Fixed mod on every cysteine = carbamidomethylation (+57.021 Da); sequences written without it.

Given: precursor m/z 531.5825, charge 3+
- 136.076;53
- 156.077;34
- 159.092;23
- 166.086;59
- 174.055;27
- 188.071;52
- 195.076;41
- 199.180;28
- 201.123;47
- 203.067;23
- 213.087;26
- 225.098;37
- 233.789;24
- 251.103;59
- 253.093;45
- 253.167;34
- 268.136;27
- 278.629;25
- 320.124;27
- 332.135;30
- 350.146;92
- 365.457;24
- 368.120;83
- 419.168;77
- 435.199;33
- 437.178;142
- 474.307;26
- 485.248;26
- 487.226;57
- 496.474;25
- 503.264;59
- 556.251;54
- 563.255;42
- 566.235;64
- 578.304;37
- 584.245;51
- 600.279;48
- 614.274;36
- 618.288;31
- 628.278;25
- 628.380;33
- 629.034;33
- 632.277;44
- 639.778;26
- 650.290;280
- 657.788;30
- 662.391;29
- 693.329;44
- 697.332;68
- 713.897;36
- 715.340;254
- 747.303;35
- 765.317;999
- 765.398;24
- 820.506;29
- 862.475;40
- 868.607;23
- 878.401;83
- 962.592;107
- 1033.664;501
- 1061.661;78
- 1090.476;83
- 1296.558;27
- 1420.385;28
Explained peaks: 503.264 is y4, 618.288 is y5, 715.340 is y6, 435.199 is b3, 563.255 is b5, 650.290 is b6, 765.317 is b7, 878.401 is b8, 1090.476 is b10, 614.274 is b11²⁺, 657.788 is b12²⁺, 485.248 is y4-H2O, 600.279 is y5-H2O, 697.332 is y6-H2O, 632.277 is b6-H2O, 747.303 is b7-H2O, 1296.558 is b12-H2O, 251.103 is a2, 203.067 is internal SD, 213.087 is internal PD, 225.098 is internal HS, 253.093 is internal DH, 350.146 is internal PDH, 437.178 is internal PDHS, 584.245 is internal PDHSF, 136.076 is imm Y
Best candidate: DYRGASDLPDHSFL
Conf.: high, 99%
Could also be: none in contention
Calculated monoisotopic mass: 1591.7267 Da
Share of listed intensity explained: 58%
Bonds covered: 9 of 13
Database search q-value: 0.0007
Source protein: Putative endoplasmic reticulum metallopeptidase 1-A (B0495.7, Q09216)
Position in protein: 682-695
Residues whose order the peaks leave open: D1-R3, G4-A5, F13-L14

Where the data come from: Taxonomy: Caenorhabditis elegans. Experimental condition: strain: syp-4::ha(ie29); gfp::cosa-1(meIs8); genotype: HA-tagged SYP-4, GFP-tagged COSA-1; material: meiotic nuclei from germline; time: young adult (48 hours after L1); medium: peptone-enriched nematode growth medium with E. coli OP50; treatment: bait: anti-HA antibody (SYP-4::HA); extract: anti-HA immunoprecipitation, in-gel digestion. The digesting enzyme was chymotrypsin.